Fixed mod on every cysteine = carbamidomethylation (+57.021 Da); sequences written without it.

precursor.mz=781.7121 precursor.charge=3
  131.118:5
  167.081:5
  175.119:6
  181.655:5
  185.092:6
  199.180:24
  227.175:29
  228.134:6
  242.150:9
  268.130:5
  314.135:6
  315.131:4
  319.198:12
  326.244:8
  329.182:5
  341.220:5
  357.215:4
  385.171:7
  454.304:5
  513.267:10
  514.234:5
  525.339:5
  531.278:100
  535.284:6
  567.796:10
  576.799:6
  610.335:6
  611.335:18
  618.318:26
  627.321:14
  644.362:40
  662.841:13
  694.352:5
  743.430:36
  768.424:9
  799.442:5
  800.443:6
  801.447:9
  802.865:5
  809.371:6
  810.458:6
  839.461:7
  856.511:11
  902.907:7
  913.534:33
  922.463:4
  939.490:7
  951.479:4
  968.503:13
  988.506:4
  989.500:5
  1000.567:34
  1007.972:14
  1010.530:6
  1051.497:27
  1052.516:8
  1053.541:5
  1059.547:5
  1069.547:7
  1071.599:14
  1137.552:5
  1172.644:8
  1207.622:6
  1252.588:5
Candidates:
#1 LQSPLAEGSHADGSAIDDTW[+3.9949]LR (confidence 0.35)
Ions assigned: 175.119 [y1]; 242.150 [b2]; 329.182 [b3]; 694.352 [y5]; 802.865 [y15 2+]; 809.371 [y6]; 902.907 [y17 2+]; 922.463 [y7]; 1007.972 [y19 2+]; 1051.497 [y20 2+]; 1137.552 [y10]; 1252.588 [y11]

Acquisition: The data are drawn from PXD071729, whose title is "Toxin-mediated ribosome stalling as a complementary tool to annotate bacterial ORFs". The sample material stems from Mycobacterium tuberculosis H37Rv. The protease used was trypsin. Analysis was carried out on Orbitrap Eclipse.